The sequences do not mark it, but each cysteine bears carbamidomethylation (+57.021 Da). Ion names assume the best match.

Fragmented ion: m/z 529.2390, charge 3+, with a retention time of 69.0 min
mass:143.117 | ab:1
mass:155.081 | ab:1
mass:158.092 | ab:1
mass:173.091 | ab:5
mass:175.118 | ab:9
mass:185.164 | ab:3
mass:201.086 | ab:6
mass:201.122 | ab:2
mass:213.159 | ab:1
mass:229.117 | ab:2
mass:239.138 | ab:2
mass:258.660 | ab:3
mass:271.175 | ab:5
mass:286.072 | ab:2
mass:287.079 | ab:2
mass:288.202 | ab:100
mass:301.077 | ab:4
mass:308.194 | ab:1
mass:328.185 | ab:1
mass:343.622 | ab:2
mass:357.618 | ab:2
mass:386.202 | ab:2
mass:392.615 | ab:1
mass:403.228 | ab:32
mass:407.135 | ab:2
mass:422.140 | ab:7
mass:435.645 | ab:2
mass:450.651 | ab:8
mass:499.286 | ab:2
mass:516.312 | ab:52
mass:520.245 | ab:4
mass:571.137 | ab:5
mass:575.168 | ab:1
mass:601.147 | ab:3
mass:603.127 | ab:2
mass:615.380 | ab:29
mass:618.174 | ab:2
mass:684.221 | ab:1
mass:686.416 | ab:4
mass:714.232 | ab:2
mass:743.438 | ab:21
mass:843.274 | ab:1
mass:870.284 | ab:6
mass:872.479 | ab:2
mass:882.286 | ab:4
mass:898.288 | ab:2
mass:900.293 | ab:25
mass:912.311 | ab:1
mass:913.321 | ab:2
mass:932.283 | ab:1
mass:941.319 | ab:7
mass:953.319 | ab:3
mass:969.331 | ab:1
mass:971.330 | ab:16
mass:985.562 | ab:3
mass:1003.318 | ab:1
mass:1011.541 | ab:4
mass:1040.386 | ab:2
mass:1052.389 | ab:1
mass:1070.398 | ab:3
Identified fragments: 175.12 [y1], 288.20 [y2], 403.23 [y3], 516.31 [y4], 258.66 [y4 2+], 615.38 [y5], 308.19 [y5 2+], 686.42 [y6], 743.44 [y7], 872.48 [y8], 985.56 [y9], 601.15 [b5], 714.23 [b6], 843.27 [b7], 900.29 [b8], 971.33 [b9], 1070.40 [b10], 158.09 [y1-NH3], 271.18 [y2-NH3], 386.20 [y3-NH3], 499.29 [y4-NH3], 882.29 [b8-H2O], 953.32 [b9-H2O], 1052.39 [b10-H2O], 185.16 [VL-CO internal], 201.12 [IS internal], 213.16 [VL internal], 229.12 [LD internal], 328.19 [VLD internal]
Candidate: AEISM[+15.9949]LEGAVLDIR with an iron(III) ion in place of three protons (+52.911 Da) (unlocalised), 90%
Protein match: Glutathione S-transferase class-mu 26 kDa isozyme (P08515)
Species: Schistosoma japonicum

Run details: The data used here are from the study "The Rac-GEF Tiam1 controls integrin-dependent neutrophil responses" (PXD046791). Sample: Mus musculus. Experimental condition: material: neutrophils; treatment: fMLP; bait GST-Rac1-G15A; extract: GST-Rac1-G15A pull-down, high-pH reversed-phase fractions. Peptides were generated by digestion with trypsin. Spectra were recorded on Orbitrap Fusion Lumos using HCD fragmentation.